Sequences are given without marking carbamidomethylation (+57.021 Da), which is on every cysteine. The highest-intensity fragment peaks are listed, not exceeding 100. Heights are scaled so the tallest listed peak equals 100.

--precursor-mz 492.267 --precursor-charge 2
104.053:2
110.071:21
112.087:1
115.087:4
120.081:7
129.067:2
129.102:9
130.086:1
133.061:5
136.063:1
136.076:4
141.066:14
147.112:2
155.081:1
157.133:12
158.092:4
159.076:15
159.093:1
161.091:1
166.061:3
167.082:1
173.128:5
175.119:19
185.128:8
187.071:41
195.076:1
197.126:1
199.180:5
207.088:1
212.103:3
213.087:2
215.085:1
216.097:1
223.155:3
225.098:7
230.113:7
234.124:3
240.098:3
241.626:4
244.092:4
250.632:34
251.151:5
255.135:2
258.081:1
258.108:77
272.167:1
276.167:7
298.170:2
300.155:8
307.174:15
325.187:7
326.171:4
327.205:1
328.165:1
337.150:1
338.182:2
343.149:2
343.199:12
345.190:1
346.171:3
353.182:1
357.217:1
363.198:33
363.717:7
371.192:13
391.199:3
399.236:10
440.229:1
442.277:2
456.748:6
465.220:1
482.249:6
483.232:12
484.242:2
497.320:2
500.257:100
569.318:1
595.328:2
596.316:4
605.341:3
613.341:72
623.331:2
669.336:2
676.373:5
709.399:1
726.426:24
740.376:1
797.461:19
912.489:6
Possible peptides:
1. ADALIHSTR | 99%
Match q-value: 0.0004
Protein: Chaperone protein DnaK (dnaK, O33522)
Specificity: one end was not made by the enzyme
Annotation:
110.071	imm. H
112.087	imm. R-NH3
157.133	int AL-CO
158.092	y1-NH3
159.076	a2
175.119	y1
185.128	int AL
187.071	b2
207.088	int HS-H2O
223.155	int IH-CO
225.098	int HS
230.113	a3
240.098	b3-H2O
241.626	y4-H2O²⁺
250.632	y4²⁺
251.151	int IH
258.108	b3
276.167	y2
298.170	y5-H2O²⁺
300.155	int DAL
307.174	y5²⁺
338.182	int IHS
343.199	a4
345.190	y3-H2O
346.171	y3-NH3
353.182	b4-H2O
363.198	y3
363.717	y6²⁺
371.192	b4
399.236	y7²⁺
456.748	y8²⁺
482.249	y4-H2O
483.232	y4-NH3
500.257	y4
595.328	y5-H2O
596.316	y5-NH3
613.341	y5
709.399	y6-NH3
726.426	y6
797.461	y7
912.489	y8

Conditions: Taxon: Cupriavidus metallidurans CH34. Conditions of this sample: medium: Tris-buffered mineral salt medium with sodium gluconate. Protein cleavage by trypsin. Fragmentation was carried out by HCD, with Orbitrap Exploris 480 as the instrument.